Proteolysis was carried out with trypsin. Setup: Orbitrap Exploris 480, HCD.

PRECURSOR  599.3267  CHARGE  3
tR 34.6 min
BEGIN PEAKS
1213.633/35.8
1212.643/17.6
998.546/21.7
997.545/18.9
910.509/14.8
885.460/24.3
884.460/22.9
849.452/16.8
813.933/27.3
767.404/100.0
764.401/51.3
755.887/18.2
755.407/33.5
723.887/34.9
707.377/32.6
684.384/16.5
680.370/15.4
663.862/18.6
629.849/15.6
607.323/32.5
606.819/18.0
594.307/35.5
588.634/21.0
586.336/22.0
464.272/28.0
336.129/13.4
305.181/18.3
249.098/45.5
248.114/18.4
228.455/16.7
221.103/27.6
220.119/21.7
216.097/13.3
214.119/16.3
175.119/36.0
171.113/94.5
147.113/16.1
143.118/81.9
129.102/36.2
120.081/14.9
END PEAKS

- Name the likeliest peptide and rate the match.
  VAVNSLSQLEAHNKGTK (almost certain)

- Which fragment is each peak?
  147.11,y1+
305.18,y3+
684.38,y6+
755.41,y7+
884.46,y8+
997.55,y9+
1212.64,y11+
606.82,y11++
171.11,b2+
129.10,y1-H2O+
143.12,a2+
885.46,y8+ iso1
998.55,y9+ iso1

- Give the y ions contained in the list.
  y1, y3, y6, y7, y8, y9 and y11.

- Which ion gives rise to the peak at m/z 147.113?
  m/z 147.113 is due to y1+, that is, the last residue (K), charge 1+.